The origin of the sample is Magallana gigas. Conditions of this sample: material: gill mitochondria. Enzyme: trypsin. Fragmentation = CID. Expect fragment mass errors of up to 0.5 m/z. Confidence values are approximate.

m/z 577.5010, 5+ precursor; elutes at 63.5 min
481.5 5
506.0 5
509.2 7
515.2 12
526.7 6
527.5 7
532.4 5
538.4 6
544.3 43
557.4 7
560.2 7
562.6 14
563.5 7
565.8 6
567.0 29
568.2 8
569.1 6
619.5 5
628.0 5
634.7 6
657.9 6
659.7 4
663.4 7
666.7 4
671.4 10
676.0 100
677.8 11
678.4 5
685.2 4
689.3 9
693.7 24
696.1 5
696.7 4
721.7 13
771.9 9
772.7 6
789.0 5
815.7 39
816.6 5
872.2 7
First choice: LASQRELDDLISTSSDVGKNVHELEK, fairly confident
Calculated mass: 2882.4621 Da
Intensity explained: 29%
Backbone bonds with an ion: 4 of 25
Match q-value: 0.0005
From protein: Myosin heavy chain, non-muscle (CGI_10008717, K1QXX7)
Protein positions: 1271-1296
Organism: Magallana gigas
Order not fixed by the main ion series: L1-I11, S15-K26
Ions assigned: 515.2 = y14^3+ or b9^2+; 544.3 = y15^3+; 671.4 = b12^2+; 677.8 = y12^2+; 721.7 = y13^2+; 771.9 = y14^2+; 815.7 = y15^2+